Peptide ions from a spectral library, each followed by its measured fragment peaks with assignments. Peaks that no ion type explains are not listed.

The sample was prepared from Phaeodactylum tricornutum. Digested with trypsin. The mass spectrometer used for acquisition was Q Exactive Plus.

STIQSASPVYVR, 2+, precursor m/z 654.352
101.071 30 imm(Q)
131.081 5 internal SA-CO
136.075 38 imm(Y)
141.065 9 internal SA-H2O
158.091 10 y1-NH3
159.075 13 internal SA
161.091 15 a2
169.132 4 internal PV-CO
171.075 18 b2-H2O
175.118 54 y1
185.091 7 internal SP
187.144 35 internal TI-CO
189.086 25 b2
197.127 10 internal PV
198.086 8 internal QS-H2O
215.138 16 internal TI
216.097 8 internal QS
242.149 28 internal IQ
284.159 34 b3-H2O
494.766 16 y9-H2O^2
633.370 38 y5
720.402 45 y6
791.438 39 y7
860.462 8 y8-H2O
878.469 100 y8
989.501 17 y9-NH3
1006.527 51 y9
1119.608 8 y10
Estimated probability: 99%